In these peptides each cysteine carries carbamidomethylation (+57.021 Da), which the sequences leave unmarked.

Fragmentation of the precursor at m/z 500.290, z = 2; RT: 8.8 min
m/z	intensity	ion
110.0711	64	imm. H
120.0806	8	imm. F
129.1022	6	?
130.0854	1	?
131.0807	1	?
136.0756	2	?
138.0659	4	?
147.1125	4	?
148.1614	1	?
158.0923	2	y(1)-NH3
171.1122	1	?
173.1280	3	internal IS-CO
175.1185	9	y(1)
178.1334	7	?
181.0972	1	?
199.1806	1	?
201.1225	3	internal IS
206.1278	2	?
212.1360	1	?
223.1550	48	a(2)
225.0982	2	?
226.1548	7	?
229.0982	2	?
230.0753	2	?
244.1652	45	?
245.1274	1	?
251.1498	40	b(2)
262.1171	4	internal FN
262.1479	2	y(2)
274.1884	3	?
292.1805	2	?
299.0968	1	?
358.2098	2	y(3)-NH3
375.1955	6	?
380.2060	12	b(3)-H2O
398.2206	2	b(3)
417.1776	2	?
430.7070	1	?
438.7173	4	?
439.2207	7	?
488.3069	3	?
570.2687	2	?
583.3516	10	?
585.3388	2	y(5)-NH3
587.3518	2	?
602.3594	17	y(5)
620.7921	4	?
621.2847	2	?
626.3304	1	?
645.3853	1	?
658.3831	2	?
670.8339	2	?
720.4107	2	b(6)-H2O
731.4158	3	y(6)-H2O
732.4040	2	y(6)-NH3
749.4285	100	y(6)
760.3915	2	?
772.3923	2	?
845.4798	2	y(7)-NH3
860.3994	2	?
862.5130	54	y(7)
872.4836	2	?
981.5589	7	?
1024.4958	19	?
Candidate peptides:
* HLFNIISR (secure)
Intensity explained: 68%
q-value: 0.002
Stretches of unproven order: N4-I6

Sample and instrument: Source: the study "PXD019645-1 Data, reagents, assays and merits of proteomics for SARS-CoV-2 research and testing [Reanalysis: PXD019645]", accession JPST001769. The data also served to build spectral libraries for DIA and PRM assays of SARS-CoV-2 proteins. The proteins underwent trypsin digestion. The instrument was Orbitrap Fusion Lumos.